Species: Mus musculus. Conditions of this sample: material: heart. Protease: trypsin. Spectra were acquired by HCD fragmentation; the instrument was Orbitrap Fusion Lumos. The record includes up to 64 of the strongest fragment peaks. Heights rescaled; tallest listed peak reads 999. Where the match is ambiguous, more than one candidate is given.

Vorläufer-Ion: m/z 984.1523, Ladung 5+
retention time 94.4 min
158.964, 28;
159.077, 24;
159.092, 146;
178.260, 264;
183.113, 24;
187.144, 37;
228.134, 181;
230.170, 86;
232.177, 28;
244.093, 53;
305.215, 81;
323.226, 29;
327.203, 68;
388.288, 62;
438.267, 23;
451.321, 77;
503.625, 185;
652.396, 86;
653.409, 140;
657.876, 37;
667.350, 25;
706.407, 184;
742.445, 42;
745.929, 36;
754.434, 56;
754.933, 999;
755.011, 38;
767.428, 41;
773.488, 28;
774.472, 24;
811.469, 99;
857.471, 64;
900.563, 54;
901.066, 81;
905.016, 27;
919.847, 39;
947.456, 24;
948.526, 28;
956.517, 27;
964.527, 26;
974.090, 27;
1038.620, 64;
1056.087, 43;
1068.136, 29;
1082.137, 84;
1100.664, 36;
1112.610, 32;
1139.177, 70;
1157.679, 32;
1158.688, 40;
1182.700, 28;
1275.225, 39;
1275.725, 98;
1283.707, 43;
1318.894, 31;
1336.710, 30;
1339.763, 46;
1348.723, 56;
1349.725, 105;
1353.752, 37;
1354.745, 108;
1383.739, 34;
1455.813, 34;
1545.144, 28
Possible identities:
1. LNVLGRPGPPVGPIK[+304.2071]FESISADQMTLSWLPPK[+304.2071]DDGGSK[+304.2071] (prob. 90%)
Precursor mass error: +3.2 ppm
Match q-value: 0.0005
Taxon: Mus musculus
Stretches of unproven order: L1-N2, L4-R6, P7-V11, P13-K15, I19-D22, Q23-W28, K32-D33, G35-S37
Labelled peaks:
451.321 → y1
652.396 → y4
767.428 → y5
657.876 → y7^2+
706.407 → y8^2+
754.933 → y9^2+
503.625 → y9^3+
811.469 → y10^2+
228.134 → b2
327.203 → b3
653.409 → b6
1100.664 → b11
1157.679 → b12
900.563 → b15^2+
974.090 → b16^2+
1038.620 → b17^2+
1082.137 → b18^2+
1275.225 → b22^2+
745.929 → y9-H2O^2+
159.077 → internal SA
244.093 → internal DQ
742.445 → internal PPK[+304.2071]D
857.471 → internal PPK[+304.2071]DD
159.092 → immonium W
305.215 → whole tag
901.066 → b15^2+ iso1
1158.688 → b12 iso1
1275.725 → b22^2+ iso1